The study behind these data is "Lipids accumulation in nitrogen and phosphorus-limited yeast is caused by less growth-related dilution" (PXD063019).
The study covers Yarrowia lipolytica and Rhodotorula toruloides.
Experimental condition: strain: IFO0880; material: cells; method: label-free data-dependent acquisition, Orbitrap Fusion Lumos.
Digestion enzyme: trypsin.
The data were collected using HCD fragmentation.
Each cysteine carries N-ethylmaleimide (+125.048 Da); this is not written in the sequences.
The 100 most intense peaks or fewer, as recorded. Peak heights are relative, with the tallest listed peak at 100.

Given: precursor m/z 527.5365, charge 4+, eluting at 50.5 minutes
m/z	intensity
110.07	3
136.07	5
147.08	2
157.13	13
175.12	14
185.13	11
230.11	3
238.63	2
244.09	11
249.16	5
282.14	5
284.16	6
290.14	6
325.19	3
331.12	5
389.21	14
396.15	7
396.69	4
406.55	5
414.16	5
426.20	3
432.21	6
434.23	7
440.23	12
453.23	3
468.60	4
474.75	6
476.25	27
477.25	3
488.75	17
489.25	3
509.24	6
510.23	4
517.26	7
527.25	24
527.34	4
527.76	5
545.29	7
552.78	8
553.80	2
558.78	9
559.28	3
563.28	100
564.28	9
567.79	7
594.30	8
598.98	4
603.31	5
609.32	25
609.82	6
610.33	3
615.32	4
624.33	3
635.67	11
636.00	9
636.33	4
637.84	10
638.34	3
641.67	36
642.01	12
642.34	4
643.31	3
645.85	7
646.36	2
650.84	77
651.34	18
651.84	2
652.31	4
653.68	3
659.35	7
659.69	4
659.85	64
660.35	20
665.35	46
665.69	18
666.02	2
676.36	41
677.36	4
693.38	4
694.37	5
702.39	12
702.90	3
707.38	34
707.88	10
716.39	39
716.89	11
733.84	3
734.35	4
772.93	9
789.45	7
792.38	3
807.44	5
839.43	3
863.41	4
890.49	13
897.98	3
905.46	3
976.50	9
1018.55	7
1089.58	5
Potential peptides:
1. LAQSDRPAHIQTLISSVDR [firm, 99%]
Theoretical neutral mass: 2106.1182 Da; Backbone bonds with an ion: 14 of 18
Annotation:
y5: 563.28
b12-18^2: 650.84
b12^2: 659.85
y18^3: 665.35
y6: 676.36
b13^2: 716.39
y17^3: 641.67
b13-18^2: 707.38
y4: 476.25
b11^2: 609.32
b12^2 13C: 660.35
y18^3 13C: 665.69
b12-18^2 13C: 651.34
b9^2: 488.75
y3: 389.21
y1: 175.12
y8: 890.49
a2: 157.13
b12^3: 440.23
y17^3 13C: 642.01
b2: 185.13
b13^2 13C: 716.89
b13-18^2 13C: 707.88
y5 13C: 564.28
b9: 976.50
b14^2: 772.93
y9: 1018.55
y7: 789.45
y2: 290.14
b11^2 13C: 609.82
y5^2: 282.14
QSD internal: 331.12
b11^3: 406.55
b10: 1089.58
b15-18^2: 807.44
y16^3: 598.98
y6 13C: 677.36
b9^2 13C: 489.25
y4-17^2: 230.11
b11^2 13C2: 610.33
b8: 839.43
y16^2: 897.98
immonium H: 110.07
y4 13C: 477.25
y18^3 13C2: 666.02
y4^2: 238.63
b12-18^2 13C2: 651.84